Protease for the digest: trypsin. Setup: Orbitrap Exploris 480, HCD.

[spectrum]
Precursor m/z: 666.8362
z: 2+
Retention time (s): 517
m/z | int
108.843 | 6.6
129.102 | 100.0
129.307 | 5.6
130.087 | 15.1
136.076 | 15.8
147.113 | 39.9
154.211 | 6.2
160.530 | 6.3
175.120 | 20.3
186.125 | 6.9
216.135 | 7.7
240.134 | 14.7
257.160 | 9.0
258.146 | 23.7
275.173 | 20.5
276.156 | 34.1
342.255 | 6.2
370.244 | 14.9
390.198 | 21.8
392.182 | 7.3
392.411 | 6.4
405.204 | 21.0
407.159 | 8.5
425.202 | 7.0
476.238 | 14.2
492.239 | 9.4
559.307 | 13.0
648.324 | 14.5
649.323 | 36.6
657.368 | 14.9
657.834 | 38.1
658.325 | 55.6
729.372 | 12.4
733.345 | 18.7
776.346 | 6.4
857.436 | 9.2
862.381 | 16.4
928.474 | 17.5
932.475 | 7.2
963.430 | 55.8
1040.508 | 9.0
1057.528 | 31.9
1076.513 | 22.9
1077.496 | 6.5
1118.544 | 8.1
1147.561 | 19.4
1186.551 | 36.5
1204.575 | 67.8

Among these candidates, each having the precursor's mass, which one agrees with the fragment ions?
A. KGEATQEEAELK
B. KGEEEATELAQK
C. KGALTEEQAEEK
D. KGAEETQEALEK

Option: C; peptide: KGALTEEQAEEK. Matched b and y ion counts: 5 for A, 6 for B, 18 for C and 9 for D.

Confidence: firm
Ions assigned: y1-H2O+ at 129.102 | y11+ at 1204.575 | y8+ at 963.430 | parent-NH3++ at 658.325 | y1+ at 147.113 | parent-H2O++ at 657.834 | b11+ at 1186.551 | y2+ at 276.156 | b10+ at 1057.528 | y2-H2O+ at 258.146 | y9+ at 1076.513 | y3+ at 405.204 | y10+ at 1147.561 | y6+ at 733.345 | b9+ at 928.474 | y7+ at 862.381 | y1-NH3+ at 130.087 | b4+ at 370.244 | b3-NH3+ at 240.134 | y4+ at 476.238 | b7+ at 729.372 | b8+ at 857.436 | b3+ at 257.160 | b10-NH3+ at 1040.508 | b2+ at 186.125